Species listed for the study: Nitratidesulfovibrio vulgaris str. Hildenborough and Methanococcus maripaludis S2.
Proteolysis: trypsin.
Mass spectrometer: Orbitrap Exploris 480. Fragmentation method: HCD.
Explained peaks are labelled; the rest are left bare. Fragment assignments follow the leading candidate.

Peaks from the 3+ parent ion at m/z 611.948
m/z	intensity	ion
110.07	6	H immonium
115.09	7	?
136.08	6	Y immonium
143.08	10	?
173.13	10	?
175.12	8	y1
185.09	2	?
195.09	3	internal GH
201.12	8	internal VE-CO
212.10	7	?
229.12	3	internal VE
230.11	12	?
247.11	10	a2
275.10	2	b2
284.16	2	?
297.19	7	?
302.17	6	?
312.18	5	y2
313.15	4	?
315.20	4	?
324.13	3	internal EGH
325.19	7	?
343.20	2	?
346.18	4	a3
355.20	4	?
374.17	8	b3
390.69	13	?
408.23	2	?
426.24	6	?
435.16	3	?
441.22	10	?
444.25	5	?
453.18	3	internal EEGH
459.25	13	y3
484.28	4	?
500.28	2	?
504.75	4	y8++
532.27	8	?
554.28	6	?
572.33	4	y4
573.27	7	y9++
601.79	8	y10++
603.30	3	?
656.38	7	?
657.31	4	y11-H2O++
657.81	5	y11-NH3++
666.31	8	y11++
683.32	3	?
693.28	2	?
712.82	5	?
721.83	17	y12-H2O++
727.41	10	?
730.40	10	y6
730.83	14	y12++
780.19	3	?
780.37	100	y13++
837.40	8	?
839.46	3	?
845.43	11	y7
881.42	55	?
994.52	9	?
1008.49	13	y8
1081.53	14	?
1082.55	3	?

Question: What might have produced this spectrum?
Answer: [Gln->pyro-Glu]-QYVEEGHYDGTIFHR
Probability correct: 99%
Close rivals: n/a

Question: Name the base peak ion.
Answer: The annotation at m/z 780.37 is y13++, which stands for the last 13 residues (VEEGHYDGTIFHR), charge 2+.

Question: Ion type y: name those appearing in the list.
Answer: y1, y2, y3, y4, y6, y7, y8, y9, y10, y11, y12 and y13.